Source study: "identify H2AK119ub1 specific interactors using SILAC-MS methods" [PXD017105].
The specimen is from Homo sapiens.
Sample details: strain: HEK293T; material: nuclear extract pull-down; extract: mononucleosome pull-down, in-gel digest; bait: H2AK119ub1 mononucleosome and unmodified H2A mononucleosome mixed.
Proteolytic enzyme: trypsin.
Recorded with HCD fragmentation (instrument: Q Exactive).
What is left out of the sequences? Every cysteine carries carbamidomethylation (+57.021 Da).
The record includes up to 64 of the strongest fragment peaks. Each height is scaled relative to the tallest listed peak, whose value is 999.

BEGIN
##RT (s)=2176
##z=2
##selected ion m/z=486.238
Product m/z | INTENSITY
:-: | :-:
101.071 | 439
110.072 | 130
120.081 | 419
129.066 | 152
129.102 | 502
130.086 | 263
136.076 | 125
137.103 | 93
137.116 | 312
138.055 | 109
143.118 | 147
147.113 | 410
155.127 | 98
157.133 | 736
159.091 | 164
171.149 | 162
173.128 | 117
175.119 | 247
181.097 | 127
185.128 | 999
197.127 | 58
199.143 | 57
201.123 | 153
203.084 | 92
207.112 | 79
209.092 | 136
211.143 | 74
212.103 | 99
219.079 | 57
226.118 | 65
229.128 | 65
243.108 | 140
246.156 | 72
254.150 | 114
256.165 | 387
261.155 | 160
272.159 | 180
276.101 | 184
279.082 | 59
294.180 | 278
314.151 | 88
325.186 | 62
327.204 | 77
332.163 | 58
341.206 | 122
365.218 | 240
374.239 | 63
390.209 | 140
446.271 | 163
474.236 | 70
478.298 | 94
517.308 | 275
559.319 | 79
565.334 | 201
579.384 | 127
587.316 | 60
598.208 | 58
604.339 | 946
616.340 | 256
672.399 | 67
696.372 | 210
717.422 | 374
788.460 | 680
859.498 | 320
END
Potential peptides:
1. GAM(+15.99)MSIAFK: 99%
PTMs: oxidation on M3; Formula: C42H70N10O12S2; Monoisotopic mass: 970.4616 Da; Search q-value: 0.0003; Taxon: Homo sapiens; Residues whose order the peaks leave open: G1-A2
Identified fragments:
mz,ion
101.071,a2
120.081,Imm-F
129.066,b2
129.102,y1-H2O
130.086,y1-NH3
147.113,y1
212.103,b3-CH4SO
254.150,internal SIA-H2O
272.159,internal SIA
276.101,b3
294.180,y2
314.151,internal MSI-H2O
332.163,internal MSI
365.218,y3
478.298,y4
565.334,y5
696.372,y6